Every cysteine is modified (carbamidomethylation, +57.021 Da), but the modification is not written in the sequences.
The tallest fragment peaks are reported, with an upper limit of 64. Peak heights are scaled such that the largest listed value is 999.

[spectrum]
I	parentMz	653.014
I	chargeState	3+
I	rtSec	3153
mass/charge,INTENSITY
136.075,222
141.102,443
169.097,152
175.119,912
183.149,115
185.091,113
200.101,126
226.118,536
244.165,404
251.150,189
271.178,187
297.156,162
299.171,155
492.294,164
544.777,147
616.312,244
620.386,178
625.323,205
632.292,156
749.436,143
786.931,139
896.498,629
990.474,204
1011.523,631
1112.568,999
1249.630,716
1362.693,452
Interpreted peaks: 141.102 a2; 169.097 b2; 175.119 y1; 200.101 int. QA; 226.118 int. PQ; 251.150 int. IH; 271.178 y2-NH3; 297.156 b3; 299.171 int. AAGV; 492.294 y4; 616.312 y10-H2O^2; 620.386 y5; 625.323 y10^2; 749.436 y6; 896.498 y7; 1011.523 y8; 1112.568 y9; 1249.630 y10; 1362.693 y11
Candidates, best first:
1. APQAAGVIHTDFEKGFIR 0.99
Mods: none | Calculated mass: 1956.0217 Da | Backbone bonds with an ion: 11 of 17 | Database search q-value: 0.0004 | Observed mass: 1956.020 Da | Stretches of unproven order: A1-P2, A4-V7, G15-I17

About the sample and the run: Source species: Hyphomicrobium sp. MC8b. Experimental condition: strain: MC8b; material: cells; medium: mineral minimal medium; time: exponential phase; genome: PRJEB40967. Enzyme used for proteolysis: trypsin. The instrument used was Q Exactive HF.